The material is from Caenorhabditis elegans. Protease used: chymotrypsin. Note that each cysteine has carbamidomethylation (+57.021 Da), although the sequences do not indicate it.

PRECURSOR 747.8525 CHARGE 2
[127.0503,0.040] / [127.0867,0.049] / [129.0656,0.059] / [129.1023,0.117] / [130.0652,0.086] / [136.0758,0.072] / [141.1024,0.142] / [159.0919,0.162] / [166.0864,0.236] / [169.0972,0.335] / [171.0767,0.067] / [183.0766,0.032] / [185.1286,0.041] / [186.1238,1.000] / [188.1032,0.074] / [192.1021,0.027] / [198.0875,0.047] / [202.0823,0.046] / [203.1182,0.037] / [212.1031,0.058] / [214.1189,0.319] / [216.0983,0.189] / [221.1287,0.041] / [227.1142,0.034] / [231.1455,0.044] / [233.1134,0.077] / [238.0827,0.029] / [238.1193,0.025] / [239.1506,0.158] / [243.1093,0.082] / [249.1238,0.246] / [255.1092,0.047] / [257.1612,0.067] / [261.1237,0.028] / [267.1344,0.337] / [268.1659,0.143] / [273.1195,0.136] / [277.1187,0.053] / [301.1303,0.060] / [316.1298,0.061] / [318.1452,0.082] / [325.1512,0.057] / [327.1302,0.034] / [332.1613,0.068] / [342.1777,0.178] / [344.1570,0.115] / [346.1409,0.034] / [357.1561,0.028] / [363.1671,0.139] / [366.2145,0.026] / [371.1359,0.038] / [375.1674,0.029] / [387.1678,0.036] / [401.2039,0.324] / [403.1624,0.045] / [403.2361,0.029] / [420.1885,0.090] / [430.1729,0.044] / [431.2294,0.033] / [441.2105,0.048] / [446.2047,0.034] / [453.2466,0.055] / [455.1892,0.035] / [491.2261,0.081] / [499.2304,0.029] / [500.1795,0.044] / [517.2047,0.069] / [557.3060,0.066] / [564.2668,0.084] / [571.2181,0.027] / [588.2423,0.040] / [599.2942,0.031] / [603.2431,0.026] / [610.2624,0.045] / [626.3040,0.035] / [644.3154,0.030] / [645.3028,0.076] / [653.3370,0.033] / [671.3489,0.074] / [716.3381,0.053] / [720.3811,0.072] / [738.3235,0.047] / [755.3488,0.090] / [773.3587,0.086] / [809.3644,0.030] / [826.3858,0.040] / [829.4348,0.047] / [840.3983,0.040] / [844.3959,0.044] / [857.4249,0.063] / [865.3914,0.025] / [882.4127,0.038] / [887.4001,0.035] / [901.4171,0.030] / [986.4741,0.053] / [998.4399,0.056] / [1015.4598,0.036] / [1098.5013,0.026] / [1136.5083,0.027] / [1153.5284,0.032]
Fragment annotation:
- y1+, 166.0864
- y2+, 267.1344
- y10+, 1153.5284
- b2+, 214.1189
- b3+, 342.1777
- b5+, 557.3060
- b6+, 671.3489
- b7+, 857.4249
- b8+, 986.4741
- y2-H2O+, 249.1238
- y3-H2O+, 363.1671
- y4-H2O+, 420.1885
- y5-H2O+, 491.2261
- y10-NH3+, 1136.5083
- b3-NH3+, 325.1512
- b4-NH3+, 453.2466
- b6-H2O+, 653.3370
- b7-NH3+, 840.3983
- a2+, 186.1238
- a7+, 829.4348
- int AGN, 243.1093
- int GNT-H2O, 255.1092
- int GNT, 273.1195
- int AGNT, 344.1570
- int WEA, 387.1678
- int NWE, 430.1729
- int SNWE, 517.2047
- Imm-W, 159.0919
Proposed sequence: NVQKSNWEAGNTF - near certain
Monoisotopic mass: 1493.6899 Da
Error: +0.4 ppm
Share of listed intensity explained: 47%
Backbone bonds with an ion: 8 of 12
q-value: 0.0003
Residues the ladder does not order: N1-V2, K4-S5, A9-N11